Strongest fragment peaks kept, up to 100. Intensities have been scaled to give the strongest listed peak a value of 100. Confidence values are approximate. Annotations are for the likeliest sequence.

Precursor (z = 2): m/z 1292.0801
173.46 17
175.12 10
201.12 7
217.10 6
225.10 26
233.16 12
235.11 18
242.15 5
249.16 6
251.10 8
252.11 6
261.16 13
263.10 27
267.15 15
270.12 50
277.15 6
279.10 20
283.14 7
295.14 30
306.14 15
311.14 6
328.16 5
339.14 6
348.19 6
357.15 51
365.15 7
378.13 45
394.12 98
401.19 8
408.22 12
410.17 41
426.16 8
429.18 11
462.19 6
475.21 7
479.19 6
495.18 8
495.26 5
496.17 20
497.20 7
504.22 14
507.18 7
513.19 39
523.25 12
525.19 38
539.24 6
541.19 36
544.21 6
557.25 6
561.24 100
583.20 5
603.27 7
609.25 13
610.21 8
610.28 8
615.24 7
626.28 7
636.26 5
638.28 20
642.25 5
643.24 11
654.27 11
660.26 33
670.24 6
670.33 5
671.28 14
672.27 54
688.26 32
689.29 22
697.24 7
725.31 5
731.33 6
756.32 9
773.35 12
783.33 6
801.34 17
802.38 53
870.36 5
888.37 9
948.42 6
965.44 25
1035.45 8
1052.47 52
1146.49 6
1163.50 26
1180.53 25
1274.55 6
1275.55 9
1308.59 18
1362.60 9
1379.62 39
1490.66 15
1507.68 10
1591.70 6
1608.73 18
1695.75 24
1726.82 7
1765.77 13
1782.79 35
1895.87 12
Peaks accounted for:
201.12	internal-LS
217.10	internal-FS-18
225.10	internal-SH
233.16	internal-FL-28
235.11	internal-FS
242.15	internal-LQ
249.16	internal-YL-28
251.10	a2
252.11	y2-18
261.16	internal-FL
263.10	internal-DF
267.15	internal-FF-28
270.12	y2
277.15	internal-YL
279.10	b2
295.14	internal-FF
328.16	internal-QAQ
339.14	y3-18
348.19	internal-FLS
357.15	y3
378.13	internal-DDF
394.12	b3
408.22	internal-FFL
410.17	internal-DFF
429.18	internal-GFSH
495.26	internal-FFLS
504.22	y4
513.19	a4
523.25	internal-DFFL
525.19	internal-DDFF
541.19	b4
544.21	y5-17
561.24	y5
660.26	a5
670.24	b5-18
671.28	y6-18
672.27	y6-17
688.26	b5
689.29	y6
773.35	a6
783.33	b6-18
801.34	b6
802.38	y7
870.36	b7-18
888.37	b7
948.42	y8-17
965.44	y8
1035.45	y9-17
1052.47	y9
1163.50	y10-17
1180.53	y10
1275.55	b11
1308.59	y11
1362.60	y12-17
1379.62	y12
1490.66	y13-17
1507.68	y13
1591.70	y14-17
1608.73	y14
1695.75	y15
1765.77	y16-17
1782.79	y16
1895.87	y17
Best match: YDDFFLSSTQAQQSYLQGFSHN
Est. probability: 0.99
Mods: none
Chemical formula: C116H159N29O39
Mass error: +4.1 ppm
Matched intensity: 82%
Cleavages seen: 19 of 21
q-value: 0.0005
Neutral mass: 2582.146 Da
Termini: one end was not made by the enzyme
Residues whose order the peaks leave open: Y1-D2, H21-N22

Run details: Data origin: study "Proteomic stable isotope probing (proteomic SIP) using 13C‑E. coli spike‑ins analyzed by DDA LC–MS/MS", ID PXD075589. Sample details: organism: mouse gut microbiome with Escherichia coli spike-in; material: feces peptides spiked with E. coli peptides; treatment: 13C-labeled E. coli peptide spike-in; dose: 50 atom% 13C. Protease for the digest: trypsin. Mass spectrometer: Orbitrap Fusion. Fragmentation method: HCD.